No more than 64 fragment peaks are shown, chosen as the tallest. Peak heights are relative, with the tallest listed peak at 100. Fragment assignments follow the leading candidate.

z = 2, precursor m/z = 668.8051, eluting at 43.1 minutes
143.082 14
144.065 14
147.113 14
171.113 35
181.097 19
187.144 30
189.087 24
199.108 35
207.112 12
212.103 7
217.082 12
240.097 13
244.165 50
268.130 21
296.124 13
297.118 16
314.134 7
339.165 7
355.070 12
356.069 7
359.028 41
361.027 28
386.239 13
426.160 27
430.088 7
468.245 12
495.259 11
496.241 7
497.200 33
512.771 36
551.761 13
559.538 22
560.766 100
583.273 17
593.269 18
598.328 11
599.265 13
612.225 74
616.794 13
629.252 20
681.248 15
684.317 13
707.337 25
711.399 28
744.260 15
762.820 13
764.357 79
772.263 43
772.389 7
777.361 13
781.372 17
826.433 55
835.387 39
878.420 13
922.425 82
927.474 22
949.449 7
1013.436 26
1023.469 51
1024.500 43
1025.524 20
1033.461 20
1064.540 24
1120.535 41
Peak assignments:
147.113 → y1
496.241 → y4
707.337 → y6
764.357 → y7
835.387 → y8
922.425 → y9
1023.469 → y10
1120.535 → y11
560.766 → y11++
217.082 → b2
314.134 → b3
551.761 → y11-H2O++
296.124 → b3-H2O
189.087 → a2
Suggested sequence: DTPTSAGPNSFN[Deamidated]K 0.75; alternatively DTPTSAGPN[Deamidated]SFNK 0.20
Localization is not certain.
Protein match: PEST proteolytic signal-containing nuclear protein (PCNP, Q8WW12); Position in protein: 138-150; Species: Homo sapiens

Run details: Sample source (organism): Homo sapiens. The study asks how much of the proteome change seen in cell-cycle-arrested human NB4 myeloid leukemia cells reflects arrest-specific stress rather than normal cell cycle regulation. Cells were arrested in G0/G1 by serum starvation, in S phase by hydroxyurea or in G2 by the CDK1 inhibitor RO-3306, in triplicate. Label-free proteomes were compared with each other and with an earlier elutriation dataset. Sample details: strain: NB4; material: cells; medium: RPMI-1640; method: label-free nanoLC-MS/MS, Q Exactive, Top10 HCD. The sample was digested using trypsin. Acquired with HCD fragmentation.